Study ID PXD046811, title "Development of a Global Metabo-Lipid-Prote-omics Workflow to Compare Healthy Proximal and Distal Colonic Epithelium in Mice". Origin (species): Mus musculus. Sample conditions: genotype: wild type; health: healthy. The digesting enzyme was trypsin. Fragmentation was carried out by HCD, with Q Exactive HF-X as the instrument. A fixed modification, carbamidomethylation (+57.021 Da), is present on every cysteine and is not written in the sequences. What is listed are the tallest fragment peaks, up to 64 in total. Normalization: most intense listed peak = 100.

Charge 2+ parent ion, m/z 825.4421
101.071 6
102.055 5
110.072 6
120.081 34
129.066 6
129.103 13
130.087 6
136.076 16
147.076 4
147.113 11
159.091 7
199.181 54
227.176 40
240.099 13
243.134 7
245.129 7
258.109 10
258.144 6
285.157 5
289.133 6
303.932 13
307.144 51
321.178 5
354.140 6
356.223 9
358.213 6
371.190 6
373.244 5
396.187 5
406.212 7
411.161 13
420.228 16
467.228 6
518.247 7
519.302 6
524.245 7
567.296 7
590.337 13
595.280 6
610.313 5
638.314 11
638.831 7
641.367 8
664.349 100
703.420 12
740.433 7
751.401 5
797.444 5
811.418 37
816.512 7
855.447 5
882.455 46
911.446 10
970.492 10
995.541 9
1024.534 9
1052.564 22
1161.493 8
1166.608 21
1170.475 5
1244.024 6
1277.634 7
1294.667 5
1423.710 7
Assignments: 147.11 = y1 | 307.14 = y2 | 420.23 = y3 | 567.30 = y4 | 664.35 = y5 | 811.42 = y6 | 882.46 = y7 | 995.54 = y8 | 1052.56 = y9 | 1166.61 = y10 | 1294.67 = y11 | 1423.71 = y12 | 227.18 = b2 | 356.22 = b3 | 129.10 = y1-H2O | 130.09 = y1-NH3 | 289.13 = y2-H2O | 1277.63 = y11-NH3 | 638.31 = b6-NH3 | 751.40 = b7-NH3 | 199.18 = a2 | 240.10 = internal-EQ-H2O | 243.13 = internal-LE | 245.13 = internal-FP | 258.11 = internal-EQ | 285.16 = internal-NGL | 358.21 = internal-PFI | 518.25 = internal-PFIC | 101.07 = immonium Q | 102.06 = immonium E | 120.08 = immonium F
Matches:
1) LLEQNGLAFPFICK 99%
Mods: only the fixed ones
Theoretical neutral mass: 1648.8647 Da
Precursor mass error: +3.0 ppm
Intensity explained: 70%
Cleavages seen: 12 of 13
Taxon: Mus musculus
Order not shown by the fragments: none